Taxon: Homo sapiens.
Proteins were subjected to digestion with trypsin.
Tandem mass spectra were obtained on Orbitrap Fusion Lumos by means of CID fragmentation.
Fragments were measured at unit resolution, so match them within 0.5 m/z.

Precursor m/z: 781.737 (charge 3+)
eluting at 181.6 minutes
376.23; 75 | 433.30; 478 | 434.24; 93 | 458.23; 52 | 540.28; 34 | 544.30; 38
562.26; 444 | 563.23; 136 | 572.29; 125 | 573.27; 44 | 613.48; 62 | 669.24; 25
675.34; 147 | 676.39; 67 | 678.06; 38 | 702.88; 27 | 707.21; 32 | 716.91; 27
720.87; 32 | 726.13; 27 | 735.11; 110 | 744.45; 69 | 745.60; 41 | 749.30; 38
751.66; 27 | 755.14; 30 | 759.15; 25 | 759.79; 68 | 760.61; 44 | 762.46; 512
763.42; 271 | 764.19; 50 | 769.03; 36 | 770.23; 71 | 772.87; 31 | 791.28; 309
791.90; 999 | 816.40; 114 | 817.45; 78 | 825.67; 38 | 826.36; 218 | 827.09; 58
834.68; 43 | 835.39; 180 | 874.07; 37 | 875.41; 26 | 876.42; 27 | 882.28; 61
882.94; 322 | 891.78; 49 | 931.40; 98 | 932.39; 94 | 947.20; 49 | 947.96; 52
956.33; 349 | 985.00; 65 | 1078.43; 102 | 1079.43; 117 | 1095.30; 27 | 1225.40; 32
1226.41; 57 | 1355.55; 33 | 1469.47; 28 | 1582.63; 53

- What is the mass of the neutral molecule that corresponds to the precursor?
  (m/z − 1.00728) × 3 = 2342.189 Da.

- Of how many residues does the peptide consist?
  16 residues long.

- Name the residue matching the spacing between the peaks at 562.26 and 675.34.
  Here the gap is 113.08, a match for leucine or isoleucine (L/I) with its residue mass of 113.08.

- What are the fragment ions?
  376.23 (y1+), 433.30 (y2+), 562.26 (y3+), 675.34 (y4+), 762.46 (y5+), 875.41 (y6+), 458.23 (b2+), 572.29 (b3+), 816.40 (b5+), 931.40 (b6+), 1078.43 (b7+), 1225.40 (b8+), 613.48 (b8++), 735.11 (b10++), 791.28 (b11++), 835.39 (b12++), 956.33 (b14++), 744.45 (y5-H2O+), 826.36 (b12-H2O++ or b12-NH3++), 434.24 (y2+ iso1), 563.23 (y3+ iso1), 573.27 (b3+ iso1), 676.39 (y4+ iso1), 745.60 (y5-H2O+ iso1), 763.42 (y5+ iso1)

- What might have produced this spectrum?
  [+229.1629]-VENPFDFM[+15.9949]ENISLEGK[+229.1629]
How sure: secure, 99%
Other possibilities: none

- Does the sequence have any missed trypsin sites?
  No missed sites.

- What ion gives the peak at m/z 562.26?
  That peak, m/z 562.26, is y3+: the last 3 residues (EGK), charge 1+.

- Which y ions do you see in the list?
  y1, y2, y3, y4, y5 and y6.